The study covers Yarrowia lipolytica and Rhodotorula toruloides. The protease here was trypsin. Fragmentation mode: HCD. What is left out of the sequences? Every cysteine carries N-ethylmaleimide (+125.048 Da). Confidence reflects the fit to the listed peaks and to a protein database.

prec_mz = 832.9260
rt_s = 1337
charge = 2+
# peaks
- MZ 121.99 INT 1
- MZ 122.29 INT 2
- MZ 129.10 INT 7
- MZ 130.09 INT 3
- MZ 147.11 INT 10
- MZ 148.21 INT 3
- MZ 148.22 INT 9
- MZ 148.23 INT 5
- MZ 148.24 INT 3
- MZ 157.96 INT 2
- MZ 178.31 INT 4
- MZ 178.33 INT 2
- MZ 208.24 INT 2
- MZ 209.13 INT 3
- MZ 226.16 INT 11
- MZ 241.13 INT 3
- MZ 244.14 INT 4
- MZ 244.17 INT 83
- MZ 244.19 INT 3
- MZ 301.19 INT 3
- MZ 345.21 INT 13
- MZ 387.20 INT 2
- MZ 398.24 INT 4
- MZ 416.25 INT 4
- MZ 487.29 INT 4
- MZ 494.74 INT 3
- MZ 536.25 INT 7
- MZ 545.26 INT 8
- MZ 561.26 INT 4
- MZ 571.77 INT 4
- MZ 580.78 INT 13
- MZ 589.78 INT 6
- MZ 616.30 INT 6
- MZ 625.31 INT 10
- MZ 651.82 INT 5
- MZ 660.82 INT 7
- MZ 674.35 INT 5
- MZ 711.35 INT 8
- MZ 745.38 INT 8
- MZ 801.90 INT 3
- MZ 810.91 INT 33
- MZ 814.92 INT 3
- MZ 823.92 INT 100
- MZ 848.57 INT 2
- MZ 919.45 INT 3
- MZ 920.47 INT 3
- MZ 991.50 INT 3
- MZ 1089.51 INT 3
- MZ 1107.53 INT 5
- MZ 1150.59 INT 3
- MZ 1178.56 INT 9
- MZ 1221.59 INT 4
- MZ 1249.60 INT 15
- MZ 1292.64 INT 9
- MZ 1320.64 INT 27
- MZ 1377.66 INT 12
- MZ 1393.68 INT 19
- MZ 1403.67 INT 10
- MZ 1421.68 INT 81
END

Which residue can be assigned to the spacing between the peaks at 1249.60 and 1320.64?
The residue matching the gap of 71.04 is alanine (A), residue mass 71.04.

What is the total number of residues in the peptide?
It has 17 residues.

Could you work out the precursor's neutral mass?
1663.837 Da, from (m/z − 1.00728) × 2.

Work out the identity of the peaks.
y1 +K: 147.11
y2 +P: 244.17
y3 +T: 345.21
y4 +A: 416.25
y5 +A: 487.29
y10: 920.47
y11 +A: 991.50
b3 +TRE: 387.20
b5 +SS: 561.26
b6 +I: 674.35
b7 +A: 745.38
b9 +SS: 919.45
b11 +ST: 1107.53
b12 +A: 1178.56
b12++: 589.78
b13 +A: 1249.60
b13++: 625.31
b14 +A: 1320.64
b14++: 660.82
b15 +T: 1421.68
b15++: 711.35
y1-H2O: 129.10
y1-NH3: 130.09
y2-H2O: 226.16
y4-H2O: 398.24
b2-NH3: 241.13
b10-H2O++: 494.74
b11-H2O: 1089.51
b11-H2O++: 545.26
b12-H2O++: 580.78
b13-H2O++: 616.30
b14-H2O++: 651.82
b15-H2O: 1403.67
a14: 1292.64
a15: 1393.68
precursor-H2O++: 823.92

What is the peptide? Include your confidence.
TRESSIASSSTAAATPK, very strong

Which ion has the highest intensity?
m/z 823.92 is precursor-H2O++: the whole peptide after loss of water.

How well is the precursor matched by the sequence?
The mass error is -0.1 ppm, as the calculated m/z is 832.9261.